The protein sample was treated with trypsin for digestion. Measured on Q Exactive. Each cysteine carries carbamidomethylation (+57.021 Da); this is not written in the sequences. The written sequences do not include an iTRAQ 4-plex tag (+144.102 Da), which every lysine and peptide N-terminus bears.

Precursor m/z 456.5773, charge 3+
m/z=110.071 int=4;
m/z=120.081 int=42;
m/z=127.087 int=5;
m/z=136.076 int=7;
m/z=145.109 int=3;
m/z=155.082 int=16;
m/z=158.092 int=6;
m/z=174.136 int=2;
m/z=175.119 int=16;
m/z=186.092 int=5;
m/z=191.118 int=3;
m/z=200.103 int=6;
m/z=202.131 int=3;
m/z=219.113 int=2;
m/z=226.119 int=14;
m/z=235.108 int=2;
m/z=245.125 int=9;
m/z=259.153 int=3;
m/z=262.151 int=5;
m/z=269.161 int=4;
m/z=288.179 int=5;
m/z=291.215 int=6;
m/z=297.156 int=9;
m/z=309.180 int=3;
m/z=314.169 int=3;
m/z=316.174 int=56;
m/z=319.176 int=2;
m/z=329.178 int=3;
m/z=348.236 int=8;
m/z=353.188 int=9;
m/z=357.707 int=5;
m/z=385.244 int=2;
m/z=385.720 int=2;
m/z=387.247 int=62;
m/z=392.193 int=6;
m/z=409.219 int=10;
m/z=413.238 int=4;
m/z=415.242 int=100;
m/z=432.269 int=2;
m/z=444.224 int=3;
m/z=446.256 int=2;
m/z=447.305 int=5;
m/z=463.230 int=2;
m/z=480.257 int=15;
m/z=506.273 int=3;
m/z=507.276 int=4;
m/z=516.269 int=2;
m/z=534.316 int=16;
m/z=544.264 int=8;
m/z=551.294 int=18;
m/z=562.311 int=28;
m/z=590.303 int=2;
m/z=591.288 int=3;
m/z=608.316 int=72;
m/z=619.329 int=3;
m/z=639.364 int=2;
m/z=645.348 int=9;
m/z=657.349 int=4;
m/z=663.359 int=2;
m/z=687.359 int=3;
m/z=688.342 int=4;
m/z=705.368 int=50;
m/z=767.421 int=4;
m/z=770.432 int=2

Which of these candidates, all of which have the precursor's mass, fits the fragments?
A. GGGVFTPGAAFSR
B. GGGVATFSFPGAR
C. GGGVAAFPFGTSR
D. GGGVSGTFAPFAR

GGGVFTPGAAFSR, candidate A. Matches (b and y ions) = 14 for A, 5 for B, 6 for C and 5 for D.

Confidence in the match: secure, 99%
Ion assignments: 175.12 [y1] | 262.15 [y2] | 409.22 [y3] | 480.26 [y4] | 551.29 [y5] | 608.32 [y6] | 705.37 [y7] | 353.19 [y7^2+] | 202.13 [b1] | 259.15 [b2] | 316.17 [b3] | 415.24 [b4] | 562.31 [b5] | 663.36 [b6] | 158.09 [y1-NH3] | 245.13 [y2-NH3] | 392.19 [y3-NH3] | 463.23 [y4-NH3] | 590.30 [y6-H2O] | 591.29 [y6-NH3] | 687.36 [y7-H2O] | 688.34 [y7-NH3] | 645.35 [b6-H2O] | 174.14 [a1] | 288.18 [a3] | 387.25 [a4] | 534.32 [a5] | 127.09 [PG-CO internal] | 155.08 [PG internal] | 191.12 [AF-CO internal] | 200.10 [GAA internal] | 219.11 [AF internal] | 226.12 [PGA internal] | 235.11 [FS internal] | 297.16 [PGAA internal] | 444.22 [PGAAF internal] | 120.08 [imm(F)] | 145.11 [whole tag]